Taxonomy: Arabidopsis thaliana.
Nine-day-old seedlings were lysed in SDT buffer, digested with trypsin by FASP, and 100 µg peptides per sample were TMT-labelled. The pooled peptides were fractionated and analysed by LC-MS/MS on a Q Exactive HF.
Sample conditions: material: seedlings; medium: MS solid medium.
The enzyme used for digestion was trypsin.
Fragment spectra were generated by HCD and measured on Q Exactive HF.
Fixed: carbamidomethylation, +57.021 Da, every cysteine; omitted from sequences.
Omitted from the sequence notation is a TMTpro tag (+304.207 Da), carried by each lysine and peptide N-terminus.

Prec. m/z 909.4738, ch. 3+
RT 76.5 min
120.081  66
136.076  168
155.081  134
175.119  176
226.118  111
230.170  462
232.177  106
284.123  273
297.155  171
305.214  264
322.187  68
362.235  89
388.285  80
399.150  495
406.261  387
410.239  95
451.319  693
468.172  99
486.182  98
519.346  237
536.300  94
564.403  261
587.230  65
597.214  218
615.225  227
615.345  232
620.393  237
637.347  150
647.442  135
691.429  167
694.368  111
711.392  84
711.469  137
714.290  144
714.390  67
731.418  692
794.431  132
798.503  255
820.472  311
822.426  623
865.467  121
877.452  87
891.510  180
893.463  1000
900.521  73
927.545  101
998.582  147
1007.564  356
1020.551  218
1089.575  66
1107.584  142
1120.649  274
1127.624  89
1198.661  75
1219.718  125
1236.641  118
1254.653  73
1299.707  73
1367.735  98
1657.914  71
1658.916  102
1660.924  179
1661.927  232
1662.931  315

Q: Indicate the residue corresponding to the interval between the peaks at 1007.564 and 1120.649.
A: Gap: 113.085 | Match: leucine or isoleucine (L/I) | Residue mass: 113.084

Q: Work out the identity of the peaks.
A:
m/z 120.08: imm. F
m/z 136.08: imm. Y
m/z 175.12: y1
m/z 226.12: int. APG
m/z 284.12: int. PGE
m/z 297.16: int. QAP
m/z 305.21: tag ion
m/z 322.19: y2
m/z 362.24: b1
m/z 399.15: int. PGED
m/z 410.24: int. PQAI
m/z 486.18: int. PGEDS
m/z 536.30: b3
m/z 615.23: int. PGEDSE
m/z 637.35: b4
m/z 694.37: b5
m/z 714.39: y6-NH3
m/z 731.42: y6
m/z 794.43: a6
m/z 822.43: b6
m/z 865.47: a7
m/z 877.45: y7-NH3
m/z 893.46: b7
m/z 1007.56: y8
m/z 1120.65: y9
m/z 1219.72: y10

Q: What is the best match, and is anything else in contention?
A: GSSTGQAPGEDSEVILYPQAIFR
P(correct): 99%

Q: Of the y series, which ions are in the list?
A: y1, y2, y6, y8, y9 and y10.